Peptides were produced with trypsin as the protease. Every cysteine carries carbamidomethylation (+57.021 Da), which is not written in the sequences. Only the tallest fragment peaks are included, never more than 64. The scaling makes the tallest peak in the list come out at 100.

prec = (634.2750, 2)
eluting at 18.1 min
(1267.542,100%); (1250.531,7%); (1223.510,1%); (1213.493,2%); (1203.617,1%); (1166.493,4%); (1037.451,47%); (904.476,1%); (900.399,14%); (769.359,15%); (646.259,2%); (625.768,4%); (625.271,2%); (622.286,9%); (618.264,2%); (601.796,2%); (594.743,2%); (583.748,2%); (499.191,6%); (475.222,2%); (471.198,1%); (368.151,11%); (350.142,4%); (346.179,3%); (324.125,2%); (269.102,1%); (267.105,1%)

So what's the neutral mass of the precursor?
It comes to 1266.535 Da, via (m/z − 1.00728) × 2.

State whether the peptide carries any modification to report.
No modifications to list.

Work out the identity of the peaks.
346.179 → y(3) +GNR
475.222 → y(4) +E
622.286 → y(5) +F
769.359 → y(6) +F
900.399 → y(7) +M
1037.451 → y(8) +H
1166.493 → y(9) +E
583.748 → y(9)++
368.151 → b(3) +TEH
499.191 → b(4) +M
646.259 → b(5) +F
350.142 → b(3)-H2O
471.198 → a(4)
618.264 → a(5)
625.271 → parent-H2O++
625.768 → parent-NH3++
1267.542 → parent
267.105 → int(EH)
269.102 → int(HM)

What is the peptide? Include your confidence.
TEHMFFEGNR
Probability: 0.99
Competing matches: none found

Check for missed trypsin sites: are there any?
No, none.